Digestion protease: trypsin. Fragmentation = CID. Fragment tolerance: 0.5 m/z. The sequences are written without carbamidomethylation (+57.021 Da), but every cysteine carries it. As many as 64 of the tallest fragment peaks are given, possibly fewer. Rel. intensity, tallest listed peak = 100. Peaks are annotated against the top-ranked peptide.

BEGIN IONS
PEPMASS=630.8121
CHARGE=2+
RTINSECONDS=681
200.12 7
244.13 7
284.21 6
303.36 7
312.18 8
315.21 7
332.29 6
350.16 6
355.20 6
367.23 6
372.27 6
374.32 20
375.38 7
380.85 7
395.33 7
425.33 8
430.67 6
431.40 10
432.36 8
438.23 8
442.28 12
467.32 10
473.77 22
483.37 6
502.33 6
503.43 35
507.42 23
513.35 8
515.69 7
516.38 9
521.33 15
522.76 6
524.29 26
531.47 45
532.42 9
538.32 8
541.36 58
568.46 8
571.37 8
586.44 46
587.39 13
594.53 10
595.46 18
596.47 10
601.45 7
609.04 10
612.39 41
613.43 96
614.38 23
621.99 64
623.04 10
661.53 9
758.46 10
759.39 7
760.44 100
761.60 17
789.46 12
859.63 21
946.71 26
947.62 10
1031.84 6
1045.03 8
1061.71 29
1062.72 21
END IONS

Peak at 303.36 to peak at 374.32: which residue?
The spacing of 70.96 matches alanine (A), whose residue mass is 71.04.

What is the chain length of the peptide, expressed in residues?
It contains 11 residues.

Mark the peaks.
  303.36 y2
  374.32 y3
  503.43 y4
  760.44 y6
  380.85 y6++
  859.63 y7
  946.71 y8
  1061.71 y9
  531.47 y9++
  595.46 y10++
  200.12 b2
  315.21 b3
  758.46 b7
  586.44 y10-H2O++
  483.37 b5-H2O
  601.45 a6
  621.99 precursor-H2O++
  375.38 y3 iso1
  761.60 y6 iso1
  947.62 y8 iso1
  1062.72 y9 iso1

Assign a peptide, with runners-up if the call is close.
#1 AQDSVKEEAQR	high, 99%

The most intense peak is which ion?
You are looking at y6 at m/z 760.44, which corresponds to the last 6 residues (KEEAQR), charge 1+.

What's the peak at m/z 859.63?
Identity of m/z 859.63: y7 - the last 7 residues (VKEEAQR), charge 1+.

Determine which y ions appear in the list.
y2, y3, y4, y6, y7, y8, y9 and y10.